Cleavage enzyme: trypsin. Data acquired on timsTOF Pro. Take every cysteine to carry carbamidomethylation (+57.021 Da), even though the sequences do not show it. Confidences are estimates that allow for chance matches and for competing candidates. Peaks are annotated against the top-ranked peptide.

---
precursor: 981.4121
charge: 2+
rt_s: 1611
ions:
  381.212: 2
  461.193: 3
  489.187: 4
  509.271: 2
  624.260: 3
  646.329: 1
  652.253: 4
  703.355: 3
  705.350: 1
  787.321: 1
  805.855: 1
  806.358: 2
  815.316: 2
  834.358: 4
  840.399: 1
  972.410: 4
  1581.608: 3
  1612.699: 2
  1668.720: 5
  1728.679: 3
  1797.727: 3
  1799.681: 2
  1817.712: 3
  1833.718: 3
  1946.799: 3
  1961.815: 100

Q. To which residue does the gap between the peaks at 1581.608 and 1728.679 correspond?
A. The residue matching the gap of 147.071 is phenylalanine (F), residue mass 147.068.

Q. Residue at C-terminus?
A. K, lysine.

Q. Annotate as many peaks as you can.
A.
1961.815,parent
489.187,b(4)
652.253,b(5)
834.358,y(13)^2
972.410,parent-18^2
703.355,y(6)
1728.679,b(13)
461.193,a(4)
1581.608,b(12)
624.260,a(5)
381.212,y(3)
815.316,b(6)
806.358,y(12)^2 M+1
509.271,y(4)
805.855,y(12)^2
646.329,y(5)
787.321,a(6)

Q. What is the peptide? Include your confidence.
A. YMGHYYCFHGHQFSK (very high)

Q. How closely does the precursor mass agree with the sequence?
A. Theoretical m/z 981.4141; mass error -2.1 ppm.